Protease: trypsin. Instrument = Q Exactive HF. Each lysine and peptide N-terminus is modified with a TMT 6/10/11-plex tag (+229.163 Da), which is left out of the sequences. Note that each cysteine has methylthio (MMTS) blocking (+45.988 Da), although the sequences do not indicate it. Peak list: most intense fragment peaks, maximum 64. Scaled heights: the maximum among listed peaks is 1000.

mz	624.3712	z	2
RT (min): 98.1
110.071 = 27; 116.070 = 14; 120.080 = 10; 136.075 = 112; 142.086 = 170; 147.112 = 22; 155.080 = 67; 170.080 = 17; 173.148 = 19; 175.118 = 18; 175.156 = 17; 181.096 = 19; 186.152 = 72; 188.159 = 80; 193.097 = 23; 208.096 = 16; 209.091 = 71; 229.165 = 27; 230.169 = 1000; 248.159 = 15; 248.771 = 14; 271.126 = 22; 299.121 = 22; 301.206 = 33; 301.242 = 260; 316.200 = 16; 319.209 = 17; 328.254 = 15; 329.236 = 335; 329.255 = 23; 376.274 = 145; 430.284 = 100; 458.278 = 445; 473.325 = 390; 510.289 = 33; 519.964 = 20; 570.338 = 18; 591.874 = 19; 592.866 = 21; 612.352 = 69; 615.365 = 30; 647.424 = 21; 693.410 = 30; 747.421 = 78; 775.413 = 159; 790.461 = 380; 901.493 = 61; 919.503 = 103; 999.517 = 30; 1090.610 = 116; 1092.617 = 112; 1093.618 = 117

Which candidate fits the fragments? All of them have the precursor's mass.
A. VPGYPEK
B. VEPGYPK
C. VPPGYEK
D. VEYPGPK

Pick B, VEPGYPK.

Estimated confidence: secure, 99%
Identified fragments:
230.17 cleaved tag
458.28 b2
473.33 y2
790.46 y5
329.24 b1
301.24 a1
775.41 b5
376.27 y1
136.08 imm(Y)
919.50 y6
430.28 a2
747.42 a5
612.35 b4
155.08 internal PG
901.49 y6-H2O
615.37 precursor-H2O^2
693.41 y4